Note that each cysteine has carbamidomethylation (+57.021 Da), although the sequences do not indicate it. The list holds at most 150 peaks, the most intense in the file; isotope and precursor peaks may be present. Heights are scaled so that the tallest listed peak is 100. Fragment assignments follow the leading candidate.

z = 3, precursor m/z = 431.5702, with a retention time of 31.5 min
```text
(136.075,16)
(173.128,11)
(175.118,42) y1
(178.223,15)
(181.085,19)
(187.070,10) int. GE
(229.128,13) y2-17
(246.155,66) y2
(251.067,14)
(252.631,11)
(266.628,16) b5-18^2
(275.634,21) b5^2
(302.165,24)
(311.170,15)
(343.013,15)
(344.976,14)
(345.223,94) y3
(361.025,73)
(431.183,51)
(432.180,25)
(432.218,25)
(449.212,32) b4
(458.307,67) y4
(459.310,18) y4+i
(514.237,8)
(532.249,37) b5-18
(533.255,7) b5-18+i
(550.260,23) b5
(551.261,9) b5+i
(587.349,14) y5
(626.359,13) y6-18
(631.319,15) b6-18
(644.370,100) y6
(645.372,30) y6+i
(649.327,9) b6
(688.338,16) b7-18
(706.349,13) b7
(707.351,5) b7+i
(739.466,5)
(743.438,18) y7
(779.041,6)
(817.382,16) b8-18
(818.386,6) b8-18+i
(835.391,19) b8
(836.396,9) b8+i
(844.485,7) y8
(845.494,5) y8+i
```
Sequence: (+26.02)-EGVHTVGELVAR
Posterior probability: 0.75

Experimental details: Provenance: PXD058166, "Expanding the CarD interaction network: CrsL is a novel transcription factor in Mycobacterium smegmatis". The specimen is from Mycolicibacterium smegmatis. Experimental condition: material: cells; genotype: CarD-FLAG; treatment: anhydrotetracycline induction; dose: 1 ng/mL anhydrotetracycline; time: exponential phase (6 h); medium: Middlebrook 7H9 with 0.2% glycerol and 0.05% Tween 80; extract: anti-FLAG immunoprecipitation eluate. Digest: trypsin. How were the spectra acquired? On Orbitrap Fusion Lumos, using HCD.